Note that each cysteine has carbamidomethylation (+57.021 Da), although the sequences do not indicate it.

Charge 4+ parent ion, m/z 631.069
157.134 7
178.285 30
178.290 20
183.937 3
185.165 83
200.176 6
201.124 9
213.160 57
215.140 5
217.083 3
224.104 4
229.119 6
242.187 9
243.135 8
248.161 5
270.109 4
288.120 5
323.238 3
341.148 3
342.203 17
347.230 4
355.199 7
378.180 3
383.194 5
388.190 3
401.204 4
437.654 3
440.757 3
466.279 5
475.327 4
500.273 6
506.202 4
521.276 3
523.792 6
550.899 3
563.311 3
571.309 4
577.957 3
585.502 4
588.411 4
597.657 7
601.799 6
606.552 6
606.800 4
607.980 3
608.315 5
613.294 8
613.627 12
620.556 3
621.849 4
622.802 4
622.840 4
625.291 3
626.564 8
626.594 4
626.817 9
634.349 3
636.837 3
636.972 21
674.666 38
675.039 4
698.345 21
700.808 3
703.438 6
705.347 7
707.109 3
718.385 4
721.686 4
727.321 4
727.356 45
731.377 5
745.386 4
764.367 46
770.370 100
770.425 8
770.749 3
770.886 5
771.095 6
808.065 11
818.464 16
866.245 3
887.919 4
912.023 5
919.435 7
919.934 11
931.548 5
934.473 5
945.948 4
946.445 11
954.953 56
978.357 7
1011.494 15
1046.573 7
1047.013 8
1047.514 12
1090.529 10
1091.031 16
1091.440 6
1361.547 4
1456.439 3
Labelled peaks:
ion	m/z
y2	248.161
y3	347.230
y4	475.327
y5	588.411
y6	703.438
y7	818.464
y8	931.548
y8²⁺	466.279
y9	1046.573
y9²⁺	523.792
y14²⁺	770.886
y17²⁺	919.435
y17³⁺	613.294
y18²⁺	954.953
y18³⁺	636.972
y19²⁺	1011.494
y19³⁺	674.666
y20²⁺	1047.013
y20³⁺	698.345
y21²⁺	1090.529
y21³⁺	727.356
y22³⁺	770.370
y23³⁺	808.065
b2	213.160
b3	342.203
b5	500.273
y18-H2O²⁺	945.948
y18-NH3²⁺	946.445
a2	185.165
precursor-H2O⁴⁺	626.564
precursor-NH3⁴⁺	626.817
int(VT)	201.124
int(LE-CO)	215.140
int(ES)	217.083
int(DI)	229.119
int(LK)	242.187
int(LE)	243.135
int(ESA-H2O)	270.109
int(ESA)	288.120
int(LESA)	401.204
y17³⁺+i	613.627
y17²⁺+i	919.934
y20²⁺+i	1047.514
y21²⁺+i	1091.031
Candidates:
- VLESAIAN(-17.03)AEHNDGADIDDLKVTK	65%
- VLESAIANAEHN(-17.03)DGADIDDLKVTK	5%
- another sequence or form	30%
Positional isomers that this scan does not fully resolve.
Measured neutral mass: 2520.247 Da

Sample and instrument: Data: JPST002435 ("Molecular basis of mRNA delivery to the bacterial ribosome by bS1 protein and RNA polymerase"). Taxon: Escherichia coli. The sample: fraction: peptide SEC fraction 7. The protease used was trypsin. Tandem mass spectra were obtained on Orbitrap Fusion Lumos by means of HCD fragmentation.